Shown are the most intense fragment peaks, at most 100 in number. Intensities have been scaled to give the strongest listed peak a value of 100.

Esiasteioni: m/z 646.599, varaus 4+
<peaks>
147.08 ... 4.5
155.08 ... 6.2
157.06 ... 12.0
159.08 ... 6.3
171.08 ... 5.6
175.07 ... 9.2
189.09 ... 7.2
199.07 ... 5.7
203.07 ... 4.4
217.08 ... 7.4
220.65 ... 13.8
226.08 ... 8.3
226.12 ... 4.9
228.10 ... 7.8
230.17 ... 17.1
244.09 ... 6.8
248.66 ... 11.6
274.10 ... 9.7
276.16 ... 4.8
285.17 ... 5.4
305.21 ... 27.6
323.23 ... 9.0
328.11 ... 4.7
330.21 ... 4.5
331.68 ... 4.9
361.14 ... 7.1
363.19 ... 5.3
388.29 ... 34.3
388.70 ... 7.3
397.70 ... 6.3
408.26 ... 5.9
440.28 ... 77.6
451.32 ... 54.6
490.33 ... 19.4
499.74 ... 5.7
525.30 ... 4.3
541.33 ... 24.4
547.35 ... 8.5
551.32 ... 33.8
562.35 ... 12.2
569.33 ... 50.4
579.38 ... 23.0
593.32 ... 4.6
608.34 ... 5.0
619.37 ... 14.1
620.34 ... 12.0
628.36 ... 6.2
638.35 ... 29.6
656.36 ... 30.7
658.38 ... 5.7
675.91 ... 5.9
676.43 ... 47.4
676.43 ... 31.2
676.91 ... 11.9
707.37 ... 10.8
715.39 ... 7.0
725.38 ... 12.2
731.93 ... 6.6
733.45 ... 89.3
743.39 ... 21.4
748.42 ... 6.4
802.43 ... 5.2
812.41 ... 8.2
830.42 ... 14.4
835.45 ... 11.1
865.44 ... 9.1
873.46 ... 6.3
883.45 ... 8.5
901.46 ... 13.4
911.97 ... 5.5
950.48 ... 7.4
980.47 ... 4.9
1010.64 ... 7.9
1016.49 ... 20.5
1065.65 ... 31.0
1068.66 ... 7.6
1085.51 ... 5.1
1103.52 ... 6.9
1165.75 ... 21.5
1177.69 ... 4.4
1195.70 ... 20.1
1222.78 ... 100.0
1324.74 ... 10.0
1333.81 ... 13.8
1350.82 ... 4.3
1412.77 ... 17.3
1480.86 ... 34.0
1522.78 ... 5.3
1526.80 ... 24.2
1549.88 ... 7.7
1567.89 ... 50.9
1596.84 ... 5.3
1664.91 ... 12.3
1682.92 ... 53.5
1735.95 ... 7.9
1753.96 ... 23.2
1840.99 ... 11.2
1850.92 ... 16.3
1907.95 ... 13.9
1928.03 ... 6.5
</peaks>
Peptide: (tmtpro)-YTSSSADSEEGK(tmtpro)GPQK(tmtpro)
Confidence in the match: 0.99
Modifications: a TMTpro tag on the N-terminus, a TMTpro tag on K12 and a TMTpro tag on K16 | Calculated mass: 2582.3646 Da | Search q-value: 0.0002 | Residues the ladder does not order: Y1-T2
Peak identities: 147.08 (internal SS-CO), 155.08 (internal GP), 157.06 (internal SS-H2O), 159.08 (internal SA), 171.08 (internal TS-H2O), 175.07 (internal SS), 189.09 (internal TS), 199.07 (internal SE-H2O), 203.07 (internal DS), 217.08 (internal SE), 226.12 (internal PQ), 274.10 (internal SAD), 305.21 (intact tag), 330.21 (y3-NH3++), 361.14 (internal SSAD), 408.26 (y6+++), 440.28 (a1+), 451.32 (y1+), 490.33 (internal GK(tmtpro)), 541.33 (a2+), 547.35 (internal GK(tmtpro)G), 551.32 (b2-H2O+), 562.35 (y2-NH3+), 569.33 (b2+), 579.38 (y2+), 619.37 (internal EGK(tmtpro)), 628.36 (a3+), 638.35 (b3-H2O+), 656.36 (b3+), 676.43 (y3+), 715.39 (a4+), 725.38 (b4-H2O+), 731.93 (y8-H2O++), 733.45 (y4+), 743.39 (b4+), 748.42 (internal EEGK(tmtpro)), 802.43 (a5+), 812.41 (b5-H2O+), 830.42 (b5+), 873.46 (a6+), 883.45 (b6-H2O+), 901.46 (b6+), 1016.49 (b7+), 1085.51 (b8-H2O+), 1103.52 (b8+), 1165.75 (y5+), 1222.78 (y6+), 1333.81 (y7-H2O+), 1480.86 (y8+), 1549.88 (y9-H2O+), 1567.89 (y9+), 1664.91 (y10-H2O+), 1682.92 (y10+), 1735.95 (y11-H2O+), 1753.96 (y11+), 1840.99 (y12+), 1850.92 (b12+), 1907.95 (b13+), 1928.03 (y13+)

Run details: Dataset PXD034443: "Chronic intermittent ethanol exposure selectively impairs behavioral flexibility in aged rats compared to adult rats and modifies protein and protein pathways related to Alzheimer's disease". Species sampled: Rattus norvegicus. Conditions of this sample: material: hippocampus; time: young adult (8 weeks old at start); tmt mix: ethanol gavage and water gavage rats; fraction: 2. Protease for the digest: trypsin. The mass spectrometer used for acquisition was Q Exactive HF.